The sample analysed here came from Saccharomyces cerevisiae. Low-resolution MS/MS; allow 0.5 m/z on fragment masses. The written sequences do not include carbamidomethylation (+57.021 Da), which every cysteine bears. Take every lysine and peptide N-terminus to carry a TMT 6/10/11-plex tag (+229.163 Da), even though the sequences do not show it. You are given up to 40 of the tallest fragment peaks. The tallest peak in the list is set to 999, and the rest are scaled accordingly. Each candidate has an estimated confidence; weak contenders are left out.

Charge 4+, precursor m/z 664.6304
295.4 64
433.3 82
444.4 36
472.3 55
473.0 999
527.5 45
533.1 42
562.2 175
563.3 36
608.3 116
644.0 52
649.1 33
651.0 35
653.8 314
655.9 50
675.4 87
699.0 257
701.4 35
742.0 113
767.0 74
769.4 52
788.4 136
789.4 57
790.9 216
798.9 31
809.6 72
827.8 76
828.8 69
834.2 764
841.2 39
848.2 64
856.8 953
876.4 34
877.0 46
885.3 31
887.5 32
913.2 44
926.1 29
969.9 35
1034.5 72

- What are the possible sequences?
  1. GCDLLVATPGRLNDLLERGK	confident, 99%

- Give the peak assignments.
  {"295.4": "y3++", "433.3": "y2", "473.0": "y6++", "562.2": "b3", "563.3": "b3 isotope", "644.0": "y9++", "675.4": "b4", "699.0": "y17+++", "701.4": "y4-NH3", "742.0": "b12++ or b18+++", "788.4": "b5", "789.4": "b5 isotope", "856.8": "b14++", "887.5": "b6", "913.2": "b15++"}